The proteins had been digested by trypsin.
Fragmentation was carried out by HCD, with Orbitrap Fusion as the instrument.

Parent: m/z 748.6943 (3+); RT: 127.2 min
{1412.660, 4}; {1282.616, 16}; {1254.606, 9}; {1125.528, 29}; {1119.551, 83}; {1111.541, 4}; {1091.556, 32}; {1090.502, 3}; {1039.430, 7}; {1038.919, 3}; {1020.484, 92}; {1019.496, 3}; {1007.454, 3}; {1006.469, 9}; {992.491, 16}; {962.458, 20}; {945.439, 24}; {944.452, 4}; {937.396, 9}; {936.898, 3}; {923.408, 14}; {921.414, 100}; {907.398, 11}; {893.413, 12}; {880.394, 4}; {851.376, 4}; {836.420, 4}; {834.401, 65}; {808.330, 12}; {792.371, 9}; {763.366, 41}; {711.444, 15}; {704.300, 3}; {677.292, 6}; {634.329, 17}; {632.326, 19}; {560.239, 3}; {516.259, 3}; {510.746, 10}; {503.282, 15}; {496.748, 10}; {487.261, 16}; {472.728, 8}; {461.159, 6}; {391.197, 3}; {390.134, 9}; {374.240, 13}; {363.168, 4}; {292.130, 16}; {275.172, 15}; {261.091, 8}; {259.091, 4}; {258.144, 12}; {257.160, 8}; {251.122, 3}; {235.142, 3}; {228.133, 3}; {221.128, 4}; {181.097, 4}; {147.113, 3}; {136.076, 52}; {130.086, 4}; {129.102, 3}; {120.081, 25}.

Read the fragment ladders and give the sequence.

Precursor m/z = 748.6943, charge = 3+, neutral mass = 2243.061 Da.

From the C-terminus, the y series, with water plus one proton (19.018) as its origin:
y1 147.113: +128.095 = K
y2 275.172: +128.059 = Q
y3 374.240: +99.068 = V
y4 503.282: +129.042 = E
y5 632.326: +129.044 = E
y6 763.366: +131.040 = M
y7 834.401: +71.035 = A
y8 962.458: +128.057 = Q
y9 1125.528: +163.070 = Y
Subtract the last y ion from the whole peptide (MH+): 1118.54 = a gap of unknown composition

The b series goes from the N-terminus, and its starting value is a proton (1.007):
b? 516.259: +515.252 = a gap of unknown composition
b? 792.371: +276.112 = a gap that fits E + F (order open)
b? 921.414: +129.043 = E
b? 1020.484: +99.070 = V
b? 1119.551: +99.067 = V
b? 1282.616: +163.065 = Y

From these steps alone: [515.252][276.112]EVVYQAMEEVQK.

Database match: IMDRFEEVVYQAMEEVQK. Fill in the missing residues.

IMDR weighs 515.253, for the gap of 515.252.
FE weighs 276.111, for the gap of 276.112.
Total: 2243.060 Da calculated, 2243.061 Da from the precursor.

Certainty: very high
Assignments:
120.081: immonium F
129.102: y1-H2O
130.086: y1-NH3
136.076: immonium Y
147.113: y1
228.133: internal VQ
257.160: y2-H2O
258.144: y2-NH3
259.091: internal EE
261.091: internal ME
275.172: y2
292.130: internal YQ
363.168: internal YQA
374.240: y3
390.134: internal MEE
391.197: internal VYQ
472.728: y8-H2O²⁺
503.282: y4
510.746: b8²⁺
516.259: b4
632.326: y5
763.366: y6
792.371: b6
834.401: y7
921.414: b7
944.452: y8-H2O
945.439: y8-NH3
962.458: y8
992.491: a8
1020.484: b8
1091.556: a9
1119.551: b9
1125.528: y9
1282.616: b10